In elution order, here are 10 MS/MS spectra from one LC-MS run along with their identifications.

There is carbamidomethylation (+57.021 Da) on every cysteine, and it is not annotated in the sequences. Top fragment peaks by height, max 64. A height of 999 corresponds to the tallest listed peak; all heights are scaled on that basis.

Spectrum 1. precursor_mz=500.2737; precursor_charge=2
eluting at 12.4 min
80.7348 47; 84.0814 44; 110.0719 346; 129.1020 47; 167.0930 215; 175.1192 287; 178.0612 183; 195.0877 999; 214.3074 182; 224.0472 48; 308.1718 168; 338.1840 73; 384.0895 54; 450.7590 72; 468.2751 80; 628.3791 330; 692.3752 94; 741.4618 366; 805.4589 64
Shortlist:
* GHIM[+15.9949]ELKR - good, 90%
Monoisotopic mass: 998.5331 Da | Bond coverage: 3 of 7
Annotated peaks:
* 84.0814 = K-NH3 immonium
* 110.0719 = H immonium
* 167.0930 = a2+
* 175.1192 = y1+
* 195.0877 = b2+
* 308.1718 = b3+
* 468.2751 = parent-CH4SO++
* 628.3791 = y5-CH4SO+
* 692.3752 = y5+
* 741.4618 = y6-CH4SO+
* 805.4589 = y6+

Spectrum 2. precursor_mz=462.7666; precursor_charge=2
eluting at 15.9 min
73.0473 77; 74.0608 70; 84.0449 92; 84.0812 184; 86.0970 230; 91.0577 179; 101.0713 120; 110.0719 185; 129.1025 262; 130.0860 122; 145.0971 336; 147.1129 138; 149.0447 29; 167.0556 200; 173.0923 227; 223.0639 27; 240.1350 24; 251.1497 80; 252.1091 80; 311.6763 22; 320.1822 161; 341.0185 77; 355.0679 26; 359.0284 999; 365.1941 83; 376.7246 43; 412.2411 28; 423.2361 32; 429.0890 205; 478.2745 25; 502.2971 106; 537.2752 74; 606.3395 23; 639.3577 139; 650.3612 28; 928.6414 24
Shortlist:
* TALHNLQK - firm, 99%
Monoisotopic mass: 923.5189 Da | Bond coverage: 7 of 7
Annotated peaks:
* 74.0608 = a1+
* 84.0449 = Q-NH3 immonium
* 84.0812 = K-NH3 immonium
* 86.0970 = L/I immonium
* 101.0713 = Q immonium
* 110.0719 = H immonium
* 129.1025 = y1-H2O+
* 130.0860 = y1-NH3+
* 145.0971 = a2+
* 147.1129 = y1+
* 173.0923 = b2+
* 251.1497 = int. LH
* 252.1091 = int. HN
* 320.1822 = y5++
* 365.1941 = int. LHN
* 376.7246 = y6++
* 412.2411 = y7++
* 423.2361 = b4+
* 478.2745 = int. LHNL
* 502.2971 = y4+
* 537.2752 = b5+
* 639.3577 = y5+
* 650.3612 = b6+

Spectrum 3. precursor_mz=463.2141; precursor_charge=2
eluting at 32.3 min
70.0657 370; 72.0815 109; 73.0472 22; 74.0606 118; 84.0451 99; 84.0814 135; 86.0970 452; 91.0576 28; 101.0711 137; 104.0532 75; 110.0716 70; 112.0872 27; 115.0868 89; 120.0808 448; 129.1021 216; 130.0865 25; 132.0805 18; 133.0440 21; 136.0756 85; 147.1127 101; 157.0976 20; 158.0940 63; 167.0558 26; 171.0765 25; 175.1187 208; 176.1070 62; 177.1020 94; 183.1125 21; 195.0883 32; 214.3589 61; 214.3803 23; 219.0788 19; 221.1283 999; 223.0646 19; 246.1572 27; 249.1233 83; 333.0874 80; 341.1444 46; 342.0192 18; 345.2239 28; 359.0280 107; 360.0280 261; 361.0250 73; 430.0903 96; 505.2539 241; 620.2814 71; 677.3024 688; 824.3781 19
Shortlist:
* TFGDCVAR - firm, 99%
Monoisotopic mass: 924.4124 Da | Bond coverage: 7 of 7
Annotated peaks:
* 72.0815 = V immonium
* 74.0606 = a1+
* 112.0872 = R-NH3 immonium
* 120.0808 = F immonium
* 133.0440 = C(cam) immonium
* 158.0940 = y1-NH3+
* 175.1187 = y1+
* 221.1283 = a2+
* 246.1572 = y2+
* 249.1233 = b2+
* 333.0874 = int. GDC
* 345.2239 = y3+
* 505.2539 = y4+
* 620.2814 = y5+
* 677.3024 = y6+
* 824.3781 = y7+

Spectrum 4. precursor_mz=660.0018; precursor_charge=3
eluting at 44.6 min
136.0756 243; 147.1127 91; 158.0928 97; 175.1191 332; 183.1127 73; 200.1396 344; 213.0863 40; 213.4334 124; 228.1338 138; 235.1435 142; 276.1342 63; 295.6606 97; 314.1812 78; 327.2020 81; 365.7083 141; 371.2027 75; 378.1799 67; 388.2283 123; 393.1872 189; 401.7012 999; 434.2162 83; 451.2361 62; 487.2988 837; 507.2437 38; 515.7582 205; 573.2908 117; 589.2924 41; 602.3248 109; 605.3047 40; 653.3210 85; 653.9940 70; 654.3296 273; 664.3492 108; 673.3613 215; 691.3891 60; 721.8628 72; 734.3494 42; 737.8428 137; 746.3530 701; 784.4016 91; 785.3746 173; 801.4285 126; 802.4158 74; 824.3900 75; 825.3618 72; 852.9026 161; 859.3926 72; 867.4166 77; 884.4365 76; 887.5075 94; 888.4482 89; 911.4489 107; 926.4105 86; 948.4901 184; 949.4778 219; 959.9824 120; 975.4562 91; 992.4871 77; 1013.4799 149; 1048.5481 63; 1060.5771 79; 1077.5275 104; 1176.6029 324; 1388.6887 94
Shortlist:
* RYNRPDVEFQADVGGVR - firm, 99%
Monoisotopic mass: 1976.9817 Da | Bond coverage: 14 of 16
Annotated peaks:
* 136.0756 = Y immonium
* 158.0928 = y1-NH3+
* 175.1191 = y1+
* 213.0863 = int. PD
* 276.1342 = int. FQ
* 295.6606 = b4++
* 314.1812 = y3-NH3+
* 371.2027 = y4-NH3+
* 388.2283 = y4+
* 393.1872 = b6-NH3++
* 401.7012 = b6++
* 434.2162 = b3+
* 451.2361 = b7++
* 487.2988 = y5+
* 507.2437 = b8-NH3++
* 515.7582 = b8++
* 573.2908 = b4-NH3+
* 589.2924 = b9++
* 602.3248 = y6+
* 653.3210 = b10++
* 653.9940 = parent-H2O+++
* 654.3296 = parent-NH3+++
* 673.3613 = y7+
* 737.8428 = b12-NH3++
* 746.3530 = b12++
* 784.4016 = y8-NH3+
* 785.3746 = b6-NH3+
* 801.4285 = y8+
* 824.3900 = b14++
* 852.9026 = b15++
* 884.4365 = b7-NH3+
* 911.4489 = y16++
* 948.4901 = y9+
* 1013.4799 = b8-NH3+
* 1077.5275 = y10+
* 1176.6029 = y11+
* 1388.6887 = y13+

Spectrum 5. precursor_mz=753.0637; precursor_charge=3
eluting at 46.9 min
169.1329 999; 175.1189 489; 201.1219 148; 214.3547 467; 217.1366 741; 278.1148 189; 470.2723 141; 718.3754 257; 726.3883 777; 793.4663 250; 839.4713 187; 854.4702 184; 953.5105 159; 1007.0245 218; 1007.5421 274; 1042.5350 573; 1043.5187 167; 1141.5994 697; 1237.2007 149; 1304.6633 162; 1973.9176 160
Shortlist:
* IMSQVRPTEVYNLGAQSHVK - good, 90%
Monoisotopic mass: 2256.1685 Da | Bond coverage: 7 of 19
Annotated peaks:
* 217.1366 = a2+
* 278.1148 = int. YN
* 470.2723 = y4+
* 726.3883 = y7+
* 839.4713 = y8+
* 953.5105 = y9+
* 1007.0245 = y18++
* 1042.5350 = b9+
* 1141.5994 = b10+
* 1304.6633 = b11+

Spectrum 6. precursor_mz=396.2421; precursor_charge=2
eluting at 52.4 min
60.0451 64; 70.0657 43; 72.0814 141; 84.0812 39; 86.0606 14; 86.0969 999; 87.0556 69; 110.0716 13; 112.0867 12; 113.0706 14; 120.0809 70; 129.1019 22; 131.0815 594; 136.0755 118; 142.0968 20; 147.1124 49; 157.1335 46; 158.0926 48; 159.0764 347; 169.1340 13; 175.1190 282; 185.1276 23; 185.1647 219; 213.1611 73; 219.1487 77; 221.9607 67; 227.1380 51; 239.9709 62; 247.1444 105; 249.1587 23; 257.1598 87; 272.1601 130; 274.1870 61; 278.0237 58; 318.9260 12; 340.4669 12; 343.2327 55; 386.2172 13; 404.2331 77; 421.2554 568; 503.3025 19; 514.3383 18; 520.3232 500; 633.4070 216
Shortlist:
* SALVFVR - good, 95%
Monoisotopic mass: 790.4701 Da | Bond coverage: 5 of 6
Annotated peaks:
* 60.0451 = a1+
* 72.0814 = V immonium
* 86.0969 = L/I immonium
* 112.0867 = R-NH3 immonium
* 120.0809 = F immonium
* 131.0815 = a2+
* 157.1335 = int. AL-CO
* 158.0926 = y1-NH3+
* 159.0764 = b2+
* 175.1190 = y1+
* 185.1276 = int. AL
* 185.1647 = int. LV-CO
* 213.1611 = int. LV
* 219.1487 = int. VF-CO
* 247.1444 = int. VF
* 257.1598 = y2-NH3+
* 272.1601 = b3+
* 274.1870 = y2+
* 404.2331 = y3-NH3+
* 421.2554 = y3+
* 503.3025 = y4-NH3+
* 520.3232 = y4+
* 633.4070 = y5+

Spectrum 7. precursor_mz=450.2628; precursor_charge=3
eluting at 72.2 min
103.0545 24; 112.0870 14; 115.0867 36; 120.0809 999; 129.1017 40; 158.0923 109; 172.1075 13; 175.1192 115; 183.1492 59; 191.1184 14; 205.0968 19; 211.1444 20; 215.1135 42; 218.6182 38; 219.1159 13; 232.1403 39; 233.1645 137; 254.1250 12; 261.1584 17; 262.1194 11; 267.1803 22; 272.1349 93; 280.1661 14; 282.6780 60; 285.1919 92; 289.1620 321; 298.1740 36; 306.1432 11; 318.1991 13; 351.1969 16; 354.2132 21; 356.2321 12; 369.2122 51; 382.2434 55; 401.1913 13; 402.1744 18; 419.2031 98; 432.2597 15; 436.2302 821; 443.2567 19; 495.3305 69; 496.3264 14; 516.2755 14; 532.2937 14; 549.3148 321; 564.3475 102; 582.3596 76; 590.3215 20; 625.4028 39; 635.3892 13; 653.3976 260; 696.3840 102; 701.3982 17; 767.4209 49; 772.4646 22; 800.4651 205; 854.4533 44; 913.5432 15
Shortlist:
* KGVPISAFIFGGR - firm, 99%
Monoisotopic mass: 1347.7663 Da | Bond coverage: 10 of 12
Annotated peaks:
* 112.0870 = R-NH3 immonium
* 120.0809 = F immonium
* 158.0923 = y1-NH3+
* 175.1192 = y1+
* 183.1492 = int. PI-CO
* 205.0968 = int. FG
* 211.1444 = int. PI
* 215.1135 = y2-NH3+
* 218.6182 = y4++
* 232.1403 = y2+
* 233.1645 = int. FI-CO
* 261.1584 = int. FI
* 262.1194 = int. FGG
* 267.1803 = b3-H2O+
* 272.1349 = y3-NH3+
* 280.1661 = int. PIS-H2O
* 282.6780 = b6-H2O++
* 285.1919 = b3+
* 289.1620 = y3+
* 298.1740 = int. PIS
* 306.1432 = int. SAF
* 318.1991 = b7-H2O++
* 369.2122 = int. PISA
* 382.2434 = b4+
* 419.2031 = y4-NH3+
* 436.2302 = y4+
* 495.3305 = b5+
* 532.2937 = y5-NH3+
* 549.3148 = y5+
* 564.3475 = b6-H2O+
* 582.3596 = b6+
* 625.4028 = a7+
* 635.3892 = b7-H2O+
* 653.3976 = b7+
* 696.3840 = y6+
* 767.4209 = y7+
* 800.4651 = b8+
* 854.4533 = y8+
* 913.5432 = b9+

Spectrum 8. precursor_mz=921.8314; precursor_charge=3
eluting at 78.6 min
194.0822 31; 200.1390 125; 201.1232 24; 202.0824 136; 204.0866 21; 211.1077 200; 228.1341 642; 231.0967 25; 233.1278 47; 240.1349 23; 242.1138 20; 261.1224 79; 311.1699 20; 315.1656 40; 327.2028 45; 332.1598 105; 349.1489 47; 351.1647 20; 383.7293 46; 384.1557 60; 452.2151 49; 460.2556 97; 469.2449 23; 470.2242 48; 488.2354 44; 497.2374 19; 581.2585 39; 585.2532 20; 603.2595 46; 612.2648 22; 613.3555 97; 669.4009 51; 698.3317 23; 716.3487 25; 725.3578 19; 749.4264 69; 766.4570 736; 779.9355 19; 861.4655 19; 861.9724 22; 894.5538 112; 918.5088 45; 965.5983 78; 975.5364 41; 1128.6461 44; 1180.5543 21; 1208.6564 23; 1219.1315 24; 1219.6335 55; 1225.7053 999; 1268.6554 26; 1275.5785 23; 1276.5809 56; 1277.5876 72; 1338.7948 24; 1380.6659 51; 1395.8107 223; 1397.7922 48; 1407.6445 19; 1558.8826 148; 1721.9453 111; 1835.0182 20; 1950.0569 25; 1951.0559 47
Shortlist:
* VQVGTTEVDIYYGIPYAKPPLGNLR - firm, 99%
Monoisotopic mass: 2762.4643 Da | Bond coverage: 14 of 24
Annotated peaks:
* 200.1390 = a2+
* 211.1077 = b2-NH3+
* 228.1341 = b2+
* 231.0967 = int. TE
* 233.1278 = int. PY-CO
* 261.1224 = int. PY
* 327.2028 = b3+
* 332.1598 = int. PYA
* 383.7293 = y7++
* 384.1557 = int. YYG
* 460.2556 = int. PYAK
* 497.2374 = int. IYYG
* 613.3555 = y11++
* 669.4009 = y6+
* 698.3317 = b7-NH3+
* 749.4264 = y7-NH3+
* 766.4570 = y7+
* 779.9355 = y14++
* 861.4655 = y15++
* 861.9724 = y15++ isotope
* 894.5538 = y8+
* 965.5983 = y9+
* 975.5364 = y17++
* 1128.6461 = y10+
* 1208.6564 = y11-NH3+
* 1219.1315 = y22++
* 1219.6335 = y22++ isotope
* 1225.7053 = y11+
* 1268.6554 = y23++
* 1338.7948 = y12+
* 1395.8107 = y13+
* 1558.8826 = y14+
* 1721.9453 = y15+
* 1835.0182 = y16+
* 1950.0569 = y17+
* 1951.0559 = y17+ isotope

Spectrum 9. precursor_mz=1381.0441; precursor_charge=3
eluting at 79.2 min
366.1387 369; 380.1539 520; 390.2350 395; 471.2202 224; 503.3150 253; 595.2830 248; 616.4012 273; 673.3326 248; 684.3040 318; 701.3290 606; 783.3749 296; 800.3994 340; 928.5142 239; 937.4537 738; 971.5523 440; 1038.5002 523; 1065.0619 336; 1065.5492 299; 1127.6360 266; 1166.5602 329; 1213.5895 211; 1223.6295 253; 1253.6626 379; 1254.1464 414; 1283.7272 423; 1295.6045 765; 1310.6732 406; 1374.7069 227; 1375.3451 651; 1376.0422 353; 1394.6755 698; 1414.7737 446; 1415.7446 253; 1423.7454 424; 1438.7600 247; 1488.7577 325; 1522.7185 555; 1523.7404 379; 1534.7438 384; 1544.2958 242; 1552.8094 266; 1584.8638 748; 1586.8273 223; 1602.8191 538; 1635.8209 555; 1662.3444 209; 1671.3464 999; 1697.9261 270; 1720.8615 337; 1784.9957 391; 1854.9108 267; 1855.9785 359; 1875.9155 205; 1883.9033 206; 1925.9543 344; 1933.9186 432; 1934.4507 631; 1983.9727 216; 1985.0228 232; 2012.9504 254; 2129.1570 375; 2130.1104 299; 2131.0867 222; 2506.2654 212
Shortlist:
* VMAGDNLVHTQEVQITFEGSEASLGLMGVRPEEILDKK - good, 90%
Monoisotopic mass: 4140.0871 Da | Bond coverage: 22 of 37
Annotated peaks:
* 390.2350 = y3+
* 503.3150 = y4+
* 616.4012 = y5+
* 673.3326 = a7+
* 684.3040 = b7-NH3+
* 701.3290 = b7+
* 783.3749 = b8-NH3+
* 800.3994 = b8+
* 928.5142 = y17++
* 937.4537 = b9+
* 971.5523 = y8+
* 1038.5002 = b10+
* 1065.0619 = y20++
* 1127.6360 = y9+
* 1166.5602 = b11+
* 1213.5895 = b23-H2O++
* 1253.6626 = y23++
* 1283.7272 = y11+
* 1295.6045 = b12+
* 1375.3451 = parent-NH3+++
* 1394.6755 = b13+
* 1414.7737 = y12+
* 1423.7454 = y26++
* 1522.7185 = b14+
* 1584.8638 = y14+
* 1602.8191 = y29++
* 1635.8209 = b15+
* 1662.3444 = y30-H2O++
* 1671.3464 = y30++
* 1720.8615 = y31++
* 1784.9957 = y16+
* 1883.9033 = b17+
* 1933.9186 = b36++
* 2012.9504 = b18+
* 2129.1570 = y20+
* 2506.2654 = y23+

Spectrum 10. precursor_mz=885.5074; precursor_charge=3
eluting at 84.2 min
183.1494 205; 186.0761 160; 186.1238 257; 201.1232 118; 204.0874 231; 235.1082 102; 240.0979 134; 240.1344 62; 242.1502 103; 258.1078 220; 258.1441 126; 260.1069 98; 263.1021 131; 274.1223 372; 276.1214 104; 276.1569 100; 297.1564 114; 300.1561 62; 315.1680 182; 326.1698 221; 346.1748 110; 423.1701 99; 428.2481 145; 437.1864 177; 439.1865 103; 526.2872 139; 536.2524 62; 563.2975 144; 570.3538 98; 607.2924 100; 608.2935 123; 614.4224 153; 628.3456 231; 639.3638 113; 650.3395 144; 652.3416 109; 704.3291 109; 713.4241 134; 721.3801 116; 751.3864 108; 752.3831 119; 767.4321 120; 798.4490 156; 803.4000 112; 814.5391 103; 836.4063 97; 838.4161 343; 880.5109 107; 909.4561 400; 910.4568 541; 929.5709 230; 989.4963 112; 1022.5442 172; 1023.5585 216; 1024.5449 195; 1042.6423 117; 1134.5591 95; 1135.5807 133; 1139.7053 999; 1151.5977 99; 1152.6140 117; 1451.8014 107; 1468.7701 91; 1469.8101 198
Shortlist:
* GKELTAIM[+15.9949]EKGELVPLDTVLQLLK - good, 90%
Monoisotopic mass: 2653.4976 Da | Bond coverage: 11 of 23
Annotated peaks:
* 186.1238 = b2+
* 297.1564 = b3-H2O+
* 300.1561 = int. GEL
* 315.1680 = b3+
* 326.1698 = int. PLD
* 428.2481 = b4+
* 526.2872 = int. PLDTV
* 570.3538 = y10++
* 614.4224 = y5+
* 652.3416 = b12++
* 713.4241 = b7+
* 814.5391 = y7+
* 929.5709 = y8+
* 989.4963 = b9+
* 1042.6423 = y9+
* 1139.7053 = y10+
* 1451.8014 = b14-CH4SO+

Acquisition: Organism(s): Dreissena polymorpha. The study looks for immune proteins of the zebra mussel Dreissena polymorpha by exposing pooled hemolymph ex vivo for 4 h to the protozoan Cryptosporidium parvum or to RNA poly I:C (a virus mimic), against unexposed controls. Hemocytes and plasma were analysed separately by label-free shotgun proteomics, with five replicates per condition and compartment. The protease here was trypsin. The instrument used was Q Exactive HF.